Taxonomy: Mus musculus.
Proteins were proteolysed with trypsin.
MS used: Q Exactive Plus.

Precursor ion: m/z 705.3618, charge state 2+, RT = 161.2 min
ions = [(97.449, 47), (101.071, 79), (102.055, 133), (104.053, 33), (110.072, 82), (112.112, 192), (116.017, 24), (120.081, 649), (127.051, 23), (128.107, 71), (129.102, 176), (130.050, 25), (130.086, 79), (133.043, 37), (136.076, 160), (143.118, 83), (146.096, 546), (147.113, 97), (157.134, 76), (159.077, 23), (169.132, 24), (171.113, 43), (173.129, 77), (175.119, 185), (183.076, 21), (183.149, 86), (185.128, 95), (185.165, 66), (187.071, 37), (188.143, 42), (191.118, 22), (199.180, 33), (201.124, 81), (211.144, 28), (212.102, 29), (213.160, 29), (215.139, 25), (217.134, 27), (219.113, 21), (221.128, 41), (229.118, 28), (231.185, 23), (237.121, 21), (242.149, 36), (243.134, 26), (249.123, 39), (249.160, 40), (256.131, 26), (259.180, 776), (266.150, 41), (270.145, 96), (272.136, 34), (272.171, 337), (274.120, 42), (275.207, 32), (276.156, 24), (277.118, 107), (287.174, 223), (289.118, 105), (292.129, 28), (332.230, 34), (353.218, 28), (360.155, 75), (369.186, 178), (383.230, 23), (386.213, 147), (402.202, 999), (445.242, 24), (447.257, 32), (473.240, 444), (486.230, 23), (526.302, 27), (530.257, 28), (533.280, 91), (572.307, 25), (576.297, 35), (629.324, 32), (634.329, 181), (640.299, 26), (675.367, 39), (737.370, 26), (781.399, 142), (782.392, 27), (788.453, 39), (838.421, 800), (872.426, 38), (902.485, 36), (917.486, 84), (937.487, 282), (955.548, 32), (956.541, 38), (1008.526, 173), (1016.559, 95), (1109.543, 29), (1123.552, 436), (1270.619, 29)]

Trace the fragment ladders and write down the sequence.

The precursor is at m/z 705.3618, its charge is 2+, and its neutral mass is 1408.709 Da.

The y series goes from the C-terminus, and its starting value is water plus a proton (19.018):
y1 175.119: +156.101 = R
y3 386.213: +211.094 = a gap, perhaps N + P
y4 533.280: +147.067 = F
y5 634.329: +101.049 = T
y6 781.399: +147.070 = F
y7 838.421: +57.022 = G
y8 937.487: +99.066 = V
y9 1008.526: +71.039 = A
y10 1123.552: +115.026 = D
y11 1270.619: +147.067 = F
What remains between the final y ion and the whole peptide (MH+)? 139.10 = L/I with the terminal +26.02

b ladder as read from the N-terminus, with a proton (1.007) as the base:
b ion 287.174: +286.167 = an unassigned stretch
b ion 402.202: +115.028 = D
b ion 473.240: +71.038 = A
b ion 572.307: +99.067 = V
b ion 629.324: +57.017 = G

The steps fix [Delta:H(2)C(2)]-LFDAVGFTF[211.094]R, where a mass stands for residues that they leave open. Each L may be isoleucine.

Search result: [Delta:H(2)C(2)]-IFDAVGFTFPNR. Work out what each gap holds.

211.094 = PN (calculated 211.096)
The peptide's calculated mass is 1408.714 Da.

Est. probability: 90%
Marked peaks: 402.202 -> b3 | 838.421 -> y7 | 259.180 -> a2 | 120.081 -> imm F | 473.240 -> b4 | 1123.552 -> y10 | 937.487 -> y8 | 287.174 -> b2 | 112.112 -> a1 | 175.119 -> y1 | 634.329 -> y5 | 369.186 -> y3-17 | 1008.526 -> y9 | 386.213 -> y3 | 781.399 -> y6 | 533.280 -> y4 | 143.118 -> int. AV-28 | 171.113 -> int. AV | 221.128 -> int. FT-28 | 249.123 -> int. FT | 187.071 -> int. DA | 272.136 -> y2-17 | 629.324 -> b6 | 1270.619 -> y11 | 212.102 -> int. PN | 572.307 -> b5 | 445.242 -> a4 | 159.077 -> int. DA-28